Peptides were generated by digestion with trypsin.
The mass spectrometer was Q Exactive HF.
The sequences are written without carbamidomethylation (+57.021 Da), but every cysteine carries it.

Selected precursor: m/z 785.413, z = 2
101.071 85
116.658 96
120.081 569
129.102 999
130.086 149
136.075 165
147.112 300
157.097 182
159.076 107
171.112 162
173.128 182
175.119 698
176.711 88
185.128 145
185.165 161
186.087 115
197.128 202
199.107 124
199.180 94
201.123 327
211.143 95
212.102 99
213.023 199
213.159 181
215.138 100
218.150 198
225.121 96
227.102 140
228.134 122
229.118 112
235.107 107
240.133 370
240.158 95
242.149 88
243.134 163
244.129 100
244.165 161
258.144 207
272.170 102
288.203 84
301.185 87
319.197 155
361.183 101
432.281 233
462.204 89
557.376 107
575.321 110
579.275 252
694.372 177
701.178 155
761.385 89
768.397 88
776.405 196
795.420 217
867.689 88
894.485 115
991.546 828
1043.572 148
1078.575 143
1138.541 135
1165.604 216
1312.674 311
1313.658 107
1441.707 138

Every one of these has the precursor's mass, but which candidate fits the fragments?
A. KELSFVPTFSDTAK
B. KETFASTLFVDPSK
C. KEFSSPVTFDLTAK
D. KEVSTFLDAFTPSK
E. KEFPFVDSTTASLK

Answer C: KEFSSPVTFDLTAK.

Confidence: 0.99
Peak assignments:
* 120.081 = imm F
* 129.102 = y1-H2O
* 130.086 = y1-NH3
* 147.112 = y1
* 197.128 = PV internal
* 201.123 = y2-NH3
* 215.138 = LT internal
* 218.150 = y2
* 229.118 = DL internal
* 235.107 = FS internal
* 240.133 = b2-H2O
* 258.144 = b2
* 301.185 = y3-H2O
* 319.197 = y3
* 432.281 = y4
* 579.275 = b5
* 694.372 = y6
* 776.405 = prec-H2O++
* 795.420 = y7
* 894.485 = y8
* 991.546 = y9
* 1078.575 = y10
* 1138.541 = b10
* 1165.604 = y11
* 1312.674 = y12
* 1441.707 = y13